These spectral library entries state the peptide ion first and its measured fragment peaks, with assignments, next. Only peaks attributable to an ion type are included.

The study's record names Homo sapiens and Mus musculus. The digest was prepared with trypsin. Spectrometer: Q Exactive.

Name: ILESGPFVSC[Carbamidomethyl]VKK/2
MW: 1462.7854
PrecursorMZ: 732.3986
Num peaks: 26
129.102 298 y1-H2O
130.086 95 y1-NH3
147.113 191 y1
159.112 139 int. VS-CO
187.108 101 int. VS
199.180 999 a2
215.138 78 int. LE-CO
227.175 765 b2
243.132 140 int. LE
275.207 139 y2
356.217 192 b3
443.246 67 b4
482.768 110 y8++
511.278 106 y9++
554.792 184 y10++
610.310 159 y11-H2O++
619.315 253 y11++
621.338 321 y5
675.857 231 y12++
720.406 129 y6
964.524 416 y8
1021.548 389 y9
1108.579 592 y10
1219.604 130 y11-H2O
1237.620 632 y11
1350.708 91 y12
Certainty: almost certain

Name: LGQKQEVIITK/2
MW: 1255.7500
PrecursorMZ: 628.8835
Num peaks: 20
101.071 300 Imm-Q
102.055 88 Imm-E
129.102 999 y1-H2O
130.086 289 y1-NH3
143.118 114 a2
147.113 488 y1
171.113 99 b2
230.150 109 y2-H2O
248.160 408 y2
299.172 103 b3
361.242 123 y3
386.203 104 int. KQE
555.316 102 b5
572.336 146 y10++
702.435 73 y6
783.429 140 b7
830.496 148 y7
896.526 195 b8
958.590 93 y8
1009.604 89 b9
Certainty: almost certain